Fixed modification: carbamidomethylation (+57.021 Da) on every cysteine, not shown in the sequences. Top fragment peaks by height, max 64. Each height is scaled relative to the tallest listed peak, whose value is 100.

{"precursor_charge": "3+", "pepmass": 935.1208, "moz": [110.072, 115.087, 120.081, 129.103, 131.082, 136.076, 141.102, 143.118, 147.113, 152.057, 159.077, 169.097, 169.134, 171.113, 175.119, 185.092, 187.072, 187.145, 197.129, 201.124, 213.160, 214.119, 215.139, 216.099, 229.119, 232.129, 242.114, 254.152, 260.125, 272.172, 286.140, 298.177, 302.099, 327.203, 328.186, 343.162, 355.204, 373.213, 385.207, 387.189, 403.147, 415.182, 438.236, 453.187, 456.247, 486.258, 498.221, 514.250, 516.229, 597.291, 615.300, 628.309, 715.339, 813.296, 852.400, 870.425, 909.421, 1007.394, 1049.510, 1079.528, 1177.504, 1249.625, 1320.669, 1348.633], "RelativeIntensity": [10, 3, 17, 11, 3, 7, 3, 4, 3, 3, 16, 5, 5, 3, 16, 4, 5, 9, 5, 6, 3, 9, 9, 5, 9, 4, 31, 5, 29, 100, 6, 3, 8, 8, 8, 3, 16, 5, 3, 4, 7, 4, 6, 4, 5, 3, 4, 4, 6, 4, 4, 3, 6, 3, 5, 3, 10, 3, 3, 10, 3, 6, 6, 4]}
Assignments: 175.119 -> y1 | 272.172 -> y2 | 453.187 -> y3 | 1007.394 -> y9 | 1177.504 -> y11 | 159.077 -> b2 | 260.125 -> b3 | 373.213 -> b4 | 628.309 -> y6-H3PO4 | 715.339 -> y7-H3PO4 | 852.400 -> y8-H3PO4 | 909.421 -> y9-H3PO4 | 1079.528 -> y11-H3PO4 | 1249.625 -> y13-H3PO4 | 1320.669 -> y14-H3PO4 | 242.114 -> b3-H2O | 456.247 -> b5-H2O | 870.425 -> b9-H2O | 131.082 -> a2 | 232.129 -> a3 | 143.118 -> internal GI-CO | 171.113 -> internal GI | 187.072 -> internal GE | 187.145 -> internal TL-CO | 197.129 -> internal TL-H2O | 201.124 -> internal DL-CO | 213.160 -> internal LV | 215.139 -> internal TL | 229.119 -> internal DL | 286.140 -> internal VEG | 302.099 -> internal GED | 328.186 -> internal DLV | 385.207 -> internal VVEG | 403.147 -> internal TGED | 415.182 -> internal GEDL | 110.072 -> immonium H
Proposed peptides: {"TGTLTGEDLVVEGIAGLGLGHSGTDT(ph)PR": "98%"}
Mods: phosphorylation on T26
Formula: C115H192N33O46P
Monoisotopic mass: 2802.3437 Da
Precursor error: -1.1 ppm
Cleavages seen: 8 of 27
Order not fixed by the main ion series: T1-G2, T5-L17, G18-L19, G20-D25

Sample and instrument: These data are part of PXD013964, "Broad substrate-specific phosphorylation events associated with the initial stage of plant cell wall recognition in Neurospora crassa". The biological source of the sample is Neurospora crassa. Recorded for this sample: strain: FGSC 2489; genotype: wild type; medium: Vogel's salts, pre-grown on 2% sucrose; treatment: no carbon; time: 1 hour; extract: IMAC phosphopeptide enrichment. The instrument used was Q Exactive.